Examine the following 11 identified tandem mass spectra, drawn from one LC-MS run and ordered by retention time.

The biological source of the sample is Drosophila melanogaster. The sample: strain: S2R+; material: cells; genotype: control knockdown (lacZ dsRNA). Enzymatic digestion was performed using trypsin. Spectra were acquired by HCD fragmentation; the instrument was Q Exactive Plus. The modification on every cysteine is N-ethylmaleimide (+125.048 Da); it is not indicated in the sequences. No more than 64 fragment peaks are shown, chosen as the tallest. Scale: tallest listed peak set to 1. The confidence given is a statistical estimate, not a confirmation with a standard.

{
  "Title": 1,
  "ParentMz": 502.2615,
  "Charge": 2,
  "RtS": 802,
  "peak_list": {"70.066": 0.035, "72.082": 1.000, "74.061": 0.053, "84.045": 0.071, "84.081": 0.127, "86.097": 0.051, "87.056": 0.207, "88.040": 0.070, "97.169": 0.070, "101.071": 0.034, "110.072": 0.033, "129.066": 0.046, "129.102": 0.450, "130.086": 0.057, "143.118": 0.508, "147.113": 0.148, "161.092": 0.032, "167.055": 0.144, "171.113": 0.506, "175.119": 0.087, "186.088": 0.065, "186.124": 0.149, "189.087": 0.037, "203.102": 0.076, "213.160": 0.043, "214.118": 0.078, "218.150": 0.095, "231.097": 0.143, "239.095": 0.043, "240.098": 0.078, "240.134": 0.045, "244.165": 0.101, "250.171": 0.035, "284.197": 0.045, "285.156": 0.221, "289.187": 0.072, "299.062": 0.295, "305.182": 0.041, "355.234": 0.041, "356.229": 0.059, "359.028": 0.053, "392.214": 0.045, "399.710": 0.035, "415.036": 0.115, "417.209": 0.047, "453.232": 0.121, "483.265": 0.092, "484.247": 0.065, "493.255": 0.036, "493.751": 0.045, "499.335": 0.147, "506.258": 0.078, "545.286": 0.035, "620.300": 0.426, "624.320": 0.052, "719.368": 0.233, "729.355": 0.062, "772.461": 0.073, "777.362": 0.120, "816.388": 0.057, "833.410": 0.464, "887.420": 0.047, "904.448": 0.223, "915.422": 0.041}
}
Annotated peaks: 147.113 -> y1; 218.150 -> y2; 305.182 -> y3; 392.214 -> y4; 506.258 -> y5; 620.300 -> y6; 719.368 -> y7; 833.410 -> y8; 417.209 -> y8²⁺; 904.448 -> y9; 171.113 -> b2; 285.156 -> b3; 129.102 -> y1-H2O; 130.086 -> y1-NH3; 816.388 -> y8-NH3; 887.420 -> y9-NH3; 143.118 -> a2; 493.255 -> p-H2O²⁺; 493.751 -> p-NH3²⁺; 186.088 -> internal AN; 186.124 -> internal NV-CO; 214.118 -> internal NV; 72.082 -> imm(V); 84.081 -> imm(K-NH3); 87.056 -> imm(N)
Possible sequences:
- VANVNNSSAK - 0.99
Mods: none
Backbone bonds with an ion: 9 of 9
Stretches of unproven order: none

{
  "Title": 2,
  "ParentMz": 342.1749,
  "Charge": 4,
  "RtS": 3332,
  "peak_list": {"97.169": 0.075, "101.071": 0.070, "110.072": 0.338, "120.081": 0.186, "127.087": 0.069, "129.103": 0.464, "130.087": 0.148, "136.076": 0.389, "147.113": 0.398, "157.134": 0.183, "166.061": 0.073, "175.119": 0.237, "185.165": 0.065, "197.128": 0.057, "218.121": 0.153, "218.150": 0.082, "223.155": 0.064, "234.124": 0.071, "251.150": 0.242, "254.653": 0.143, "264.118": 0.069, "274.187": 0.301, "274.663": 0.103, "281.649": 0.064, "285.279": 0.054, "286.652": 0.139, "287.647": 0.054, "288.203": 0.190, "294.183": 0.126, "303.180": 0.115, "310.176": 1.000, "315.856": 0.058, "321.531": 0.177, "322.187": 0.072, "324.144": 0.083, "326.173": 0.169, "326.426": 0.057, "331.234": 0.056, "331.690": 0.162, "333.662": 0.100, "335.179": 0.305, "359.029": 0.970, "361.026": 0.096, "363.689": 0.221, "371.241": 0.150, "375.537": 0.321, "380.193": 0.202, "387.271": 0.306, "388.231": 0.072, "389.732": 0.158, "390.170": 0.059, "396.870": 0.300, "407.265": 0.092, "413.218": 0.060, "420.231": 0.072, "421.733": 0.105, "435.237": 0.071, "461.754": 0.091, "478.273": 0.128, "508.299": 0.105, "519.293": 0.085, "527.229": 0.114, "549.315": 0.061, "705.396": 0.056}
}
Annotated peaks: 175.119 -> y1; 288.203 -> y2; 435.237 -> y3; 218.121 -> y3²⁺; 286.652 -> y4²⁺; 335.179 -> y5²⁺; 363.689 -> y6²⁺; 420.231 -> y7²⁺; 251.150 -> b2; 380.193 -> b3; 527.229 -> b4; 264.118 -> b4²⁺; 371.241 -> y3-CH4SO; 508.299 -> y4-CH4SO; 254.653 -> y4-CH4SO²⁺; 303.180 -> y5-CH4SO²⁺; 331.690 -> y6-CH4SO²⁺; 388.231 -> y7-CH4SO²⁺; 223.155 -> a2; 326.173 -> p-CH4SO⁴⁺; 390.170 -> internal EM[Oxidation]L; 110.072 -> imm(H); 326.426 -> p-CH4SO⁴⁺ iso1
Possible sequences:
- LHEM[Oxidation]LGPHM[Oxidation]LR - 0.99
Mods: oxidation on M4 and oxidation on M9
Backbone bonds with an ion: 9 of 10
Stretches of unproven order: L1-H2

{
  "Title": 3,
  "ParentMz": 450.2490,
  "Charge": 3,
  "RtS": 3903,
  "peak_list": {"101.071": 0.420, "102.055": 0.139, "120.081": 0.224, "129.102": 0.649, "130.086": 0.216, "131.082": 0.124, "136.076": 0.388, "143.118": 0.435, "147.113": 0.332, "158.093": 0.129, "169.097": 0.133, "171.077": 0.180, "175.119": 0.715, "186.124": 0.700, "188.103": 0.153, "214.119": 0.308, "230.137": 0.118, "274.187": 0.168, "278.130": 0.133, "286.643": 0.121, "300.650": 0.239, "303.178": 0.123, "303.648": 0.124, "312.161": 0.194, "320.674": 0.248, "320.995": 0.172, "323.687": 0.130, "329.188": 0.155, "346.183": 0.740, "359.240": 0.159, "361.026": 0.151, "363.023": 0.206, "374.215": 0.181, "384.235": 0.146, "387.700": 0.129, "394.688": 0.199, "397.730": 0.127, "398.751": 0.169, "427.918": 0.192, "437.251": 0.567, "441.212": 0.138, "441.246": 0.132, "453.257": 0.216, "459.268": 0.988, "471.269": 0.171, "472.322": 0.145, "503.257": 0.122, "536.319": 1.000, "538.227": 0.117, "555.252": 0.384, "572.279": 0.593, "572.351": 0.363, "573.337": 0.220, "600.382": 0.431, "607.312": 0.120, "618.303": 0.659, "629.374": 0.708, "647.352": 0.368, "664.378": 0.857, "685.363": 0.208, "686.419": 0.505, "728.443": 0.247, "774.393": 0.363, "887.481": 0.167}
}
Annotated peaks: 175.119 -> y1; 274.187 -> y2; 437.251 -> y3; 536.319 -> y4; 664.378 -> y5; 572.279 -> b5; 286.643 -> b5²⁺; 685.363 -> b6; 158.093 -> y1-NH3; 647.352 -> y5-NH3; 441.212 -> b4-NH3; 555.252 -> b5-NH3; 278.130 -> b5-NH3²⁺; 101.071 -> imm(Q); 136.076 -> imm(Y)
Possible sequences:
- KSNQNIQVYVR - 0.99
Mods: none
Backbone bonds with an ion: 6 of 10
Stretches of unproven order: K1-N5

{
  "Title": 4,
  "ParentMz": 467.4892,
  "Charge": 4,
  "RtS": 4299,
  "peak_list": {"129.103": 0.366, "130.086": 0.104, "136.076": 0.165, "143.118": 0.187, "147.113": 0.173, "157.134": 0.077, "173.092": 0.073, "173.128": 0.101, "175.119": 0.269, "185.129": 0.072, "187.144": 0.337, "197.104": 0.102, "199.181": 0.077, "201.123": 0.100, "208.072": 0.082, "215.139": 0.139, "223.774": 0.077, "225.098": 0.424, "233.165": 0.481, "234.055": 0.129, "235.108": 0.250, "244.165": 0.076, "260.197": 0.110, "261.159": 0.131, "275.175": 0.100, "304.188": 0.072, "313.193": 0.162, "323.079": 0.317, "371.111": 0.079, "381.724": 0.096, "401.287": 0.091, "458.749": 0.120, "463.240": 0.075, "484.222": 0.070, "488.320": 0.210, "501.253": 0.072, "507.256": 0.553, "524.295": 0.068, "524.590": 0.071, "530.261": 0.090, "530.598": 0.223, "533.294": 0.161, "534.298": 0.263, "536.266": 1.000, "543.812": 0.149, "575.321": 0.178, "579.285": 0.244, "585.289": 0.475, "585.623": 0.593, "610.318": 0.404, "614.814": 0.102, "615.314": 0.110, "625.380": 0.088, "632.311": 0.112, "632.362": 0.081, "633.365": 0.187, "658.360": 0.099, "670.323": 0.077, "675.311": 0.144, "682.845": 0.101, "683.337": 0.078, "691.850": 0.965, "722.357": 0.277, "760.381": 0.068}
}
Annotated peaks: 175.119 -> y1; 401.287 -> y3; 488.320 -> y4; 625.380 -> y5; 313.193 -> y5²⁺; 381.724 -> y6²⁺; 524.295 -> y8²⁺; 610.318 -> y10²⁺; 691.850 -> y11²⁺; 760.381 -> y12²⁺; 507.256 -> y12³⁺; 536.266 -> y13³⁺; 585.289 -> y14³⁺; 261.159 -> b2; 304.188 -> y5-H2O²⁺; 682.845 -> y11-H2O²⁺; 683.337 -> y11-NH3²⁺; 233.165 -> a2; 173.128 -> internal SL-CO; 197.104 -> internal SH-CO; 201.123 -> internal SL; 225.098 -> internal SH; 235.108 -> internal FS; 136.076 -> imm(Y); 585.623 -> y14³⁺ iso1
Possible sequences:
- LFSHYGDREHHSLLR - 0.99
Mods: none
Backbone bonds with an ion: 11 of 14
Stretches of unproven order: G6-D7, R8-E9

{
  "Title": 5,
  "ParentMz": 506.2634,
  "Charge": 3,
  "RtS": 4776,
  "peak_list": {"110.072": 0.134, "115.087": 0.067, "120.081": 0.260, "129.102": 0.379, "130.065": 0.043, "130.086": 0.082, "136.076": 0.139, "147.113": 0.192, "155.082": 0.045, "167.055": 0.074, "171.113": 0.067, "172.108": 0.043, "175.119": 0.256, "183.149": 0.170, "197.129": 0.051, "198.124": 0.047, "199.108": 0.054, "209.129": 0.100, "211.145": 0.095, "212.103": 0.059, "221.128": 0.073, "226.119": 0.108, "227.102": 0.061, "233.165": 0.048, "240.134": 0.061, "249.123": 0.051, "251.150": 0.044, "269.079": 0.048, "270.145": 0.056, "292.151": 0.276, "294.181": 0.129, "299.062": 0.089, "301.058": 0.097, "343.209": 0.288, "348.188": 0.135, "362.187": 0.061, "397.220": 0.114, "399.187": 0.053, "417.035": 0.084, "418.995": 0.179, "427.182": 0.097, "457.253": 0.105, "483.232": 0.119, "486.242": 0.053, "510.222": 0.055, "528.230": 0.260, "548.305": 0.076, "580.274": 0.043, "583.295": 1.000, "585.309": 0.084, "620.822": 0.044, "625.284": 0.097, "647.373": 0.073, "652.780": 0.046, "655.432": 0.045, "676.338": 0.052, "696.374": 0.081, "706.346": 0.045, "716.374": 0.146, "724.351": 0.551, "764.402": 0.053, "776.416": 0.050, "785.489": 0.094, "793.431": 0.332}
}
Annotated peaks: 175.119 -> y1; 486.242 -> y4; 583.295 -> y5; 292.151 -> y5²⁺; 696.374 -> y6; 793.431 -> y7; 397.220 -> y7²⁺; 199.108 -> b2; 270.145 -> b3; 399.187 -> b4; 528.230 -> b5; 625.284 -> b6; 724.351 -> b7; 510.222 -> b5-H2O; 706.346 -> b7-H2O; 171.113 -> a2; 183.149 -> internal PL-CO; 197.129 -> internal PV; 211.145 -> internal PL; 227.102 -> internal EP; 294.181 -> internal PVP; 427.182 -> internal PAEE; 110.072 -> imm(H)
Possible sequences:
- TPAEEPVPLPSHSR - 0.99
Mods: none
Backbone bonds with an ion: 10 of 13
Stretches of unproven order: T1-P2, S11-S13

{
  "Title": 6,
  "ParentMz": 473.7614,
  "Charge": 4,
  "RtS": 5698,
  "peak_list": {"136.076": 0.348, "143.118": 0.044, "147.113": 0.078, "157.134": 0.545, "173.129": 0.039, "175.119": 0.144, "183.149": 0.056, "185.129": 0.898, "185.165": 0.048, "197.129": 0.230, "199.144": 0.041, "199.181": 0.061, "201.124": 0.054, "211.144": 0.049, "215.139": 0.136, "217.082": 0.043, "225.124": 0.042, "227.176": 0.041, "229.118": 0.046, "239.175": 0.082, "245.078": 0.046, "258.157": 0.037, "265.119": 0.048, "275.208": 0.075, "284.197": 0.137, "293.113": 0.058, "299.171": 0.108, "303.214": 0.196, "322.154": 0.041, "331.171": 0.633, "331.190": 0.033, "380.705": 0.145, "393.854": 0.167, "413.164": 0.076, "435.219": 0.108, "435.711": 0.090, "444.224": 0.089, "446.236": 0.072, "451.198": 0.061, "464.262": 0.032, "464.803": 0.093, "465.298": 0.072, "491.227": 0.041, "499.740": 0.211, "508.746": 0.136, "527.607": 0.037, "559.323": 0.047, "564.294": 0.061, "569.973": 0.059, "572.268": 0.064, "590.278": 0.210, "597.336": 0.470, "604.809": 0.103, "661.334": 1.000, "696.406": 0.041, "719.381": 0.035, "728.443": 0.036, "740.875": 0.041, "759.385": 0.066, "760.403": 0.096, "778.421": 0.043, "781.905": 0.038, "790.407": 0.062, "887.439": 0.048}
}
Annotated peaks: 147.113 -> y1; 275.208 -> y2; 740.875 -> y12²⁺; 790.407 -> y13²⁺; 569.973 -> y14³⁺; 185.129 -> b2; 157.134 -> a2; 136.076 -> imm(Y)
Possible sequences:
- ALKVGVHVCLYHGDKK - 0.90
Mods: only the fixed ones
Backbone bonds with an ion: 5 of 15
Stretches of unproven order: A1-L2, G5-D14

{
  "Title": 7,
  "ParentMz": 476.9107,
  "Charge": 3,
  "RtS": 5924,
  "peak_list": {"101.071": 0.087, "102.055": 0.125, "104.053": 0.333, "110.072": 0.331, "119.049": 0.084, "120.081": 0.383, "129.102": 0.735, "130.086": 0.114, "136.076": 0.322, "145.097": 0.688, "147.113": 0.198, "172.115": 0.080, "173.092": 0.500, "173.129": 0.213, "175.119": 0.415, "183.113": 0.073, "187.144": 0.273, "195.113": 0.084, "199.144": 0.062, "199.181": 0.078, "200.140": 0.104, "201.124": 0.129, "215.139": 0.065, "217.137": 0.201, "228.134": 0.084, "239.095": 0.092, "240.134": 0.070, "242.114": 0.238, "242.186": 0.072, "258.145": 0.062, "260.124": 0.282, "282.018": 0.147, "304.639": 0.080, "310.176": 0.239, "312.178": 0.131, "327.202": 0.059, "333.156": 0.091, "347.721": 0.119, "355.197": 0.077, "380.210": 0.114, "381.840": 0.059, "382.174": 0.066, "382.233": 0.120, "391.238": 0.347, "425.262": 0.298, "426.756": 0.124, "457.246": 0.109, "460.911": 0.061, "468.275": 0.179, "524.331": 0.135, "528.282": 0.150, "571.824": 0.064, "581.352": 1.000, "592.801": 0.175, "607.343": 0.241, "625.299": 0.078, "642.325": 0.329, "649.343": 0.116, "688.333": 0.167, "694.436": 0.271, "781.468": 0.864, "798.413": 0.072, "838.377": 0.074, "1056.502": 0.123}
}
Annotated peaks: 147.113 -> y1; 310.176 -> y2; 457.246 -> y3; 528.282 -> y4; 642.325 -> y5; 798.413 -> y7; 1056.502 -> y9; 592.801 -> y10²⁺; 649.343 -> y11²⁺; 688.333 -> b6; 129.102 -> y1-H2O; 130.086 -> y1-NH3; 625.299 -> y5-NH3; 217.137 -> a2; 333.156 -> internal NAF; 382.174 -> internal AFY; 102.055 -> imm(E); 104.053 -> imm(M); 120.081 -> imm(F); 136.076 -> imm(Y)
Possible sequences:
- MLKEEGVNAFYK - 0.99
Mods: none
Backbone bonds with an ion: 10 of 11
Stretches of unproven order: none

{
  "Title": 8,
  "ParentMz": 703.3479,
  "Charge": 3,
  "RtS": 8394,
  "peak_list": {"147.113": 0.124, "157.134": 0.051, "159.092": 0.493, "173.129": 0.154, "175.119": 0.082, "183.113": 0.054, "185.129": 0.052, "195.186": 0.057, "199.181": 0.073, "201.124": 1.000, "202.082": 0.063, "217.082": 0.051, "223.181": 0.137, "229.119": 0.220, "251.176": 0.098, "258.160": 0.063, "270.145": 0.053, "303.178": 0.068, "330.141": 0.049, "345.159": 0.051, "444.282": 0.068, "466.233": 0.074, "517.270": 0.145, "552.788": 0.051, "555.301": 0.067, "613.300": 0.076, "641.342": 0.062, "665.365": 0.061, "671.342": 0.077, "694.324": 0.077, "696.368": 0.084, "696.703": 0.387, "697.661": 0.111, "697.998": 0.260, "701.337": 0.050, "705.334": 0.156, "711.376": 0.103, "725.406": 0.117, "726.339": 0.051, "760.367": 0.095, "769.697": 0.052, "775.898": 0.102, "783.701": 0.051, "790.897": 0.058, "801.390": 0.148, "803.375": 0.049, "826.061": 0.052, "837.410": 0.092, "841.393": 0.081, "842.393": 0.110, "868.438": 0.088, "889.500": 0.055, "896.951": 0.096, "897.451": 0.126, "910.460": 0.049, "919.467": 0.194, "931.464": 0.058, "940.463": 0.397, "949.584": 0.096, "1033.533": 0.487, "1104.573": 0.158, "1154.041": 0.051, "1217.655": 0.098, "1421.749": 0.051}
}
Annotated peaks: 147.113 -> y1; 665.365 -> y5; 837.410 -> y7; 1033.533 -> y9; 517.270 -> y9²⁺; 1104.573 -> y10; 552.788 -> y10²⁺; 1217.655 -> y11; 1421.749 -> y13; 711.376 -> y13²⁺; 775.898 -> y14²⁺; 868.438 -> y16²⁺; 896.951 -> y17²⁺; 940.463 -> y18²⁺; 229.119 -> b2; 931.464 -> y18-H2O²⁺; 201.124 -> a2; 157.134 -> internal LA-CO; 185.129 -> internal LA; 202.082 -> internal SGG; 330.141 -> internal SGGQ; 897.451 -> y17²⁺ iso1
Possible sequences:
- DISGGQEGFLAPVGDKDQFK - 0.99
Mods: none
Backbone bonds with an ion: 11 of 19
Stretches of unproven order: D1-I2, G5-Q6, G8-F9, P12-V13, G14-D15, K16-F19

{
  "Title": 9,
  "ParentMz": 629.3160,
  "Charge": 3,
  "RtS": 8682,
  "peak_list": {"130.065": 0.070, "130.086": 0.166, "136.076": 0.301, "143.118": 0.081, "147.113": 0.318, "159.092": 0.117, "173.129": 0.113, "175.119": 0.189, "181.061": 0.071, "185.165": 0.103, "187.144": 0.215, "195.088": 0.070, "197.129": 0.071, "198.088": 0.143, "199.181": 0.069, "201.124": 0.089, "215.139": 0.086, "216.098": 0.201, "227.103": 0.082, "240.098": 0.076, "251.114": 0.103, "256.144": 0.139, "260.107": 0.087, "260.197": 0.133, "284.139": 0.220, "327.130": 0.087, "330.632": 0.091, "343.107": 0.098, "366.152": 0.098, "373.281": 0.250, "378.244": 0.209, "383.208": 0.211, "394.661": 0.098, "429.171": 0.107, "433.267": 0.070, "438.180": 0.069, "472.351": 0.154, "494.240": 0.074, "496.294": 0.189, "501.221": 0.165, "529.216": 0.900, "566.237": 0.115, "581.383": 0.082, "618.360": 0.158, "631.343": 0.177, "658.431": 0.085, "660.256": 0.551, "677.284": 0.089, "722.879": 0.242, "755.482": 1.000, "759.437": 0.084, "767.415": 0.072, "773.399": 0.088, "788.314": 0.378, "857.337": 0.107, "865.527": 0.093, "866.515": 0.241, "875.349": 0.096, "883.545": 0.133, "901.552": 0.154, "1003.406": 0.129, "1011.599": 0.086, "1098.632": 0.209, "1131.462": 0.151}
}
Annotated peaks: 147.113 -> y1; 260.197 -> y2; 373.281 -> y3; 187.144 -> y3²⁺; 472.351 -> y4; 658.431 -> y5; 755.482 -> y6; 378.244 -> y6²⁺; 883.545 -> y7; 1011.599 -> y8; 1098.632 -> y9; 195.088 -> b2; 366.152 -> b4; 529.216 -> b5; 660.256 -> b6; 330.632 -> b6²⁺; 788.314 -> b7; 394.661 -> b7²⁺; 875.349 -> b8; 438.180 -> b8²⁺; 1003.406 -> b9; 1131.462 -> b10; 566.237 -> b10²⁺; 130.086 -> y1-NH3; 866.515 -> y7-NH3; 857.337 -> b8-H2O; 429.171 -> b8-H2O²⁺; 501.221 -> a5; 198.088 -> internal QS-H2O; 216.098 -> internal QS; 256.144 -> internal PW-CO; 260.107 -> internal MQ; 284.139 -> internal PW; 383.208 -> internal PWV; 496.294 -> internal PWVL; 136.076 -> imm(Y); 159.092 -> imm(W)
Possible sequences:
- HGNGYMQSQQPWVLLK - 0.99
Mods: none
Backbone bonds with an ion: 13 of 15
Stretches of unproven order: H1-G2, N3-G4

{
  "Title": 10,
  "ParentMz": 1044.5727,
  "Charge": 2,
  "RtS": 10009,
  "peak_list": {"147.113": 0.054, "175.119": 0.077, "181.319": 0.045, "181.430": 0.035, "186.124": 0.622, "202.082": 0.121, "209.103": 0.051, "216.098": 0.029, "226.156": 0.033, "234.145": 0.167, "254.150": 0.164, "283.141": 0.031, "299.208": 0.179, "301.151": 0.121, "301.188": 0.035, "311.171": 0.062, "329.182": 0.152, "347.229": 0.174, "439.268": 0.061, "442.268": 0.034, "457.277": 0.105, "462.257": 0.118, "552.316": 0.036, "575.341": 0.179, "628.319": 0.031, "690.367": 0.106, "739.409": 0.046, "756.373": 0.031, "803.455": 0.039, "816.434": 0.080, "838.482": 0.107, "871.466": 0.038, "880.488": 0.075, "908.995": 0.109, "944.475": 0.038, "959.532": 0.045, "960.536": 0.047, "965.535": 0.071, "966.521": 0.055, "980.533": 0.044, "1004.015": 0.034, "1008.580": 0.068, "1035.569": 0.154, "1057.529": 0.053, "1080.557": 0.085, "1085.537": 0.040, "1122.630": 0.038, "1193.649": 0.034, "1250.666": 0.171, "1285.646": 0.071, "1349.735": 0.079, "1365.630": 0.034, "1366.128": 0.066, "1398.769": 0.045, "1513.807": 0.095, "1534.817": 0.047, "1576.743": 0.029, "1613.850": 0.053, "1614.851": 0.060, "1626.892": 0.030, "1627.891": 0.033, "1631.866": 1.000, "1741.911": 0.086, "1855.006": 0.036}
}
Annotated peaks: 147.113 -> y1; 234.145 -> y2; 347.229 -> y3; 462.257 -> y4; 575.341 -> y5; 690.367 -> y6; 803.455 -> y7; 966.521 -> y8; 1080.557 -> y9; 1193.649 -> y10; 1250.666 -> y11; 1349.735 -> y12; 1534.817 -> y14; 1631.866 -> y15; 816.434 -> y15²⁺; 880.488 -> y16²⁺; 908.995 -> y17²⁺; 965.535 -> y18²⁺; 329.182 -> b4; 457.277 -> b5; 739.409 -> b8; 838.482 -> b9; 1008.580 -> b11; 1122.630 -> b12; 1398.769 -> b14; 1513.807 -> b15; 1626.892 -> b16; 1741.911 -> b17; 871.466 -> b17²⁺; 1855.006 -> b18; 1613.850 -> y15-H2O; 1614.851 -> y15-NH3; 254.150 -> b3-H2O; 311.171 -> b4-H2O; 439.268 -> b5-H2O; 301.188 -> a4; 1035.569 -> p-H2O²⁺; 186.124 -> internal GK; 226.156 -> internal KP; 283.141 -> internal PGQ; 299.208 -> internal IGK; 552.316 -> internal PGQVGI; 1627.891 -> b16 iso1
Possible sequences:
- GTIGKPGQVGINYLDLDLSK - 0.99
Mods: none
Backbone bonds with an ion: 17 of 19
Stretches of unproven order: G1-T2, G7-Q8

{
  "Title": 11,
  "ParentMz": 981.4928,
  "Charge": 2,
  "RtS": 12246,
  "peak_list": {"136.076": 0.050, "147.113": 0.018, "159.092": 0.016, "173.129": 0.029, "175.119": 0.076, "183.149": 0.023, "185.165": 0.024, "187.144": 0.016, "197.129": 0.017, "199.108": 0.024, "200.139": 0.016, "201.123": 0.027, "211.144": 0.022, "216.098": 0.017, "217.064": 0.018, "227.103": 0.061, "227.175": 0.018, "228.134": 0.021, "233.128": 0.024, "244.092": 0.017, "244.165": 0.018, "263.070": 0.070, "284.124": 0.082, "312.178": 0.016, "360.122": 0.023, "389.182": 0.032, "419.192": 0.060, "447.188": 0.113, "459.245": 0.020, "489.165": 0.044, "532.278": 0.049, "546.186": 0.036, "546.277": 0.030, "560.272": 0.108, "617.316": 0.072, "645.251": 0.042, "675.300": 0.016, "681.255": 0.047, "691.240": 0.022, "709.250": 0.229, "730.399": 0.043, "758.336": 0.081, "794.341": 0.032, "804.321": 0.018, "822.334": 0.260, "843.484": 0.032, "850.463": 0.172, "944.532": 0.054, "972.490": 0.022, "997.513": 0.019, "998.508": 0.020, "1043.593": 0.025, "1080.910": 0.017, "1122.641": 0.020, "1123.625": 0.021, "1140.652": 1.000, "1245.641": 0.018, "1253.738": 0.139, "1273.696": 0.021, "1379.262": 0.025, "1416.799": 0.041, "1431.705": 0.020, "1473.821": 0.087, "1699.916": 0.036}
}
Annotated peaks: 175.119 -> y1; 312.178 -> y2; 459.245 -> y3; 546.277 -> y4; 617.316 -> y5; 730.399 -> y6; 843.484 -> y7; 944.532 -> y8; 1043.593 -> y9; 1140.652 -> y10; 1253.738 -> y11; 1416.799 -> y12; 1473.821 -> y13; 1699.916 -> y15; 850.463 -> y15²⁺; 263.070 -> b2; 360.122 -> b3; 489.165 -> b4; 546.186 -> b5; 709.250 -> b6; 822.334 -> b7; 1122.641 -> y10-H2O; 1123.625 -> y10-NH3; 645.251 -> b6-CH4SO; 691.240 -> b6-H2O; 758.336 -> b7-CH4SO; 804.321 -> b7-H2O; 681.255 -> a6; 794.341 -> a7; 972.490 -> p-H2O²⁺; 173.129 -> internal VT-CO; 183.149 -> internal IP-CO; 197.129 -> internal PV; 199.108 -> internal PE-CO; 201.123 -> internal VT; 211.144 -> internal IP; 227.103 -> internal PE; 227.175 -> internal LI; 284.124 -> internal PEG; 447.188 -> internal PEGY; 560.272 -> internal PEGYI; 136.076 -> imm(Y)
Possible sequences:
- M[Oxidation]DPEGYIPVTLIASFHR - 0.99
Mods: oxidation on M1
Backbone bonds with an ion: 15 of 16
Stretches of unproven order: M1-D2